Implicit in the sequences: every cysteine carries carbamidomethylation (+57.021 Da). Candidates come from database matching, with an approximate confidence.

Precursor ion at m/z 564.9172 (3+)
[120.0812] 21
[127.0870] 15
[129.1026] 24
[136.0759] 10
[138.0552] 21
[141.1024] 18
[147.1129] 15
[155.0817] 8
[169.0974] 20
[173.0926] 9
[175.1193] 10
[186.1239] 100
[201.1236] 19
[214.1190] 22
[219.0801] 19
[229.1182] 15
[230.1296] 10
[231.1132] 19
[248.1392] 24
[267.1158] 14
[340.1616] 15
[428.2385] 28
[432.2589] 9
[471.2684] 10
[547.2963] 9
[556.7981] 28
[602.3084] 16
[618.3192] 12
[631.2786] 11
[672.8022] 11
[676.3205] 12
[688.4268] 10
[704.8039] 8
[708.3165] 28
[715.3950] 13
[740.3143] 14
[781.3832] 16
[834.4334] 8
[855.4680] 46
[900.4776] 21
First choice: NVAM(ox)FDAM(ox)YADREK (0.99)
Modifications: oxidation on M4 and oxidation on M8
Explained intensity: 41%
Observed mass: 1691.730 Da
Residues the ladder does not order: N1-V2, F5-M8, A10-D11, R12-E13
Fragment assignments:
[120.0812] 21 = imm F
[127.0870] 15 = none
[129.1026] 24 = y1-H2O
[136.0759] 10 = imm Y
[138.0552] 21 = none
[141.1024] 18 = none
[147.1129] 15 = y1
[155.0817] 8 = none
[169.0974] 20 = none
[173.0926] 9 = none
[175.1193] 10 = none
[186.1239] 100 = a2
[201.1236] 19 = none
[214.1190] 22 = b2
[219.0801] 19 = none
[229.1182] 15 = none
[230.1296] 10 = none
[231.1132] 19 = none
[248.1392] 24 = none
[267.1158] 14 = none
[340.1616] 15 = none
[428.2385] 28 = none
[432.2589] 9 = y3
[471.2684] 10 = none
[547.2963] 9 = none
[556.7981] 28 = none
[602.3084] 16 = none
[618.3192] 12 = y5
[631.2786] 11 = y10^2
[672.8022] 11 = y11-CH4SO^2
[676.3205] 12 = none
[688.4268] 10 = none
[704.8039] 8 = y11^2
[708.3165] 28 = y12-CH4SO^2
[715.3950] 13 = none
[740.3143] 14 = y12^2
[781.3832] 16 = y6
[834.4334] 8 = none
[855.4680] 46 = none
[900.4776] 21 = none

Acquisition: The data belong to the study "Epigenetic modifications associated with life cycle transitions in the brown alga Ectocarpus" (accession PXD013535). The sample under study is from Ectocarpus siliculosus. Conditions of this sample: strain: Ec32; material: histones from isolated nuclei; extract: acid-extracted histones, SDS-PAGE gel band, protease digest. The digesting enzyme was trypsin. Mass spectrometer: Q Exactive HF-X. Fragmentation method: HCD.